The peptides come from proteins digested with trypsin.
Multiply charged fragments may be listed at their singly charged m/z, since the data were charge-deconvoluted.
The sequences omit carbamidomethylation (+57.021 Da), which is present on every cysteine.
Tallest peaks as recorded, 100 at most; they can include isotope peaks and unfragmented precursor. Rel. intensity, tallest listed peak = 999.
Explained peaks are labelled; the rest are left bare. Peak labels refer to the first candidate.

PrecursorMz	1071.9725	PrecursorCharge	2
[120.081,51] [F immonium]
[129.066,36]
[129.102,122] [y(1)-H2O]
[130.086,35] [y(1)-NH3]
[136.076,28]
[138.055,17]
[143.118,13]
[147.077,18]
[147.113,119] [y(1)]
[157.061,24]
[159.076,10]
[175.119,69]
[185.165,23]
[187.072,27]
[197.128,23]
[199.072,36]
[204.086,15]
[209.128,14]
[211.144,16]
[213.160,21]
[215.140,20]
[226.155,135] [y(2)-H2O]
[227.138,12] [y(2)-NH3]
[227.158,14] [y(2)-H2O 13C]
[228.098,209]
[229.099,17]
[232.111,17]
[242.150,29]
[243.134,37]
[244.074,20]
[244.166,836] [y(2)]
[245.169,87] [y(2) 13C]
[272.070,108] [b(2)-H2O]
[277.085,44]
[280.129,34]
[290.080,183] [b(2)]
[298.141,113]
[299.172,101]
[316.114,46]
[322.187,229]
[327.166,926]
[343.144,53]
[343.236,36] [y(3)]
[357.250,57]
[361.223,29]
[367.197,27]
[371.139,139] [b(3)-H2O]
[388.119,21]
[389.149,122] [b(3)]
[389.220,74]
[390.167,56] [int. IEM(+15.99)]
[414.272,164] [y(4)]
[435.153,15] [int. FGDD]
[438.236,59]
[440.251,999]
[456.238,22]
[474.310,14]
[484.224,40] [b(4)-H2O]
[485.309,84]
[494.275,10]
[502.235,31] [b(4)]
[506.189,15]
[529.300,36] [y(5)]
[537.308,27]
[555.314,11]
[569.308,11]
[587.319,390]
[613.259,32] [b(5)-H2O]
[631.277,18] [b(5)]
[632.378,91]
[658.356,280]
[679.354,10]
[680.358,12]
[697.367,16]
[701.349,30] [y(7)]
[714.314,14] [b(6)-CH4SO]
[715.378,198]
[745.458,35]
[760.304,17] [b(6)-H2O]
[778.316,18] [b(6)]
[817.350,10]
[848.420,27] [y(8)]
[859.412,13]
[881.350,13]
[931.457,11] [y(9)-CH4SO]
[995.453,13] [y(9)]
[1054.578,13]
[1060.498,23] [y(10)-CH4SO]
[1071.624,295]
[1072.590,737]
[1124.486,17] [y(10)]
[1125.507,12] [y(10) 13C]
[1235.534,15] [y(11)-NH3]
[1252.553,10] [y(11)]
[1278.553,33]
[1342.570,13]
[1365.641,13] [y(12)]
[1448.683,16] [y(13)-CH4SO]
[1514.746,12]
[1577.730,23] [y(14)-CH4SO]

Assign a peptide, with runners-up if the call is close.
* ECVIEM(+15.99)LQEM(+15.99)FGDDAVPK	high, 99%

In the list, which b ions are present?
b2, b3, b4, b5 and b6.